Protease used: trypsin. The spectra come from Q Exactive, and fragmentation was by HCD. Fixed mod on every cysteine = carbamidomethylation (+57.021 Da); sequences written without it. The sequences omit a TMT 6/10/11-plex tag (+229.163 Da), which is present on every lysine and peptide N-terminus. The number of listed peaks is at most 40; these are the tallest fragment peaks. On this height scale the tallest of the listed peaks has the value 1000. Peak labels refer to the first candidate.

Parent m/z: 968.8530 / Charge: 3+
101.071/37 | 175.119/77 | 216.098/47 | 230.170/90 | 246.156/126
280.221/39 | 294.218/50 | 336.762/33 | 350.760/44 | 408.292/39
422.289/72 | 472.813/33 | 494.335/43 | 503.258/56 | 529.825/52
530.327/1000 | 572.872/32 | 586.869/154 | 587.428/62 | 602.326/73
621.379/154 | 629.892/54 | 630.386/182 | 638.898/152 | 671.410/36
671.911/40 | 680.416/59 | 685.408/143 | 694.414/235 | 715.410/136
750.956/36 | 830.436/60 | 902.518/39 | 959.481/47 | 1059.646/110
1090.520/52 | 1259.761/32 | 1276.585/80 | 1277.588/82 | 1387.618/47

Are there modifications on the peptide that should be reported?
Yes. Present: methylation on E3.

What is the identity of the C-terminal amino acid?
Residue: arginine (R).

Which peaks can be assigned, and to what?
| m/z | ion |
|---|---|
| 175.119 | y1 +R |
| 246.156 | y2 +A |
| 503.258 | y4 +QE |
| 602.326 | y5 +V |
| 715.410 | y6 +I |
| 830.436 | y7 +D |
| 959.481 | y8 +E |
| 1090.520 | y9 +M |
| 1276.585 | y11 +GE |
| 587.428 | b1 +K |
| 294.218 | b1++ |
| 350.760 | b2++ +L |
| 422.289 | b3++ +E(me) |
| 472.813 | b4++ +T |
| 1059.646 | b5 +D |
| 530.327 | b5++ |
| 586.869 | b6++ +I |
| 1259.761 | b7 +S |
| 630.386 | b7++ |
| 694.414 | b8++ +Q |
| 750.956 | b9++ +I |
| 1387.618 | y12-NH3 |
| 621.379 | b7-H2O++ |
| 685.408 | b8-H2O++ |
| 216.098 | internal SQ |
| 101.071 | Imm-Q |
| 230.170 | tag ion |
| 1277.588 | y11 M+1 |

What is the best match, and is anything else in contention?
KLE(me)TDISQIQGEMEDIVQEAR
Match confidence: fairly high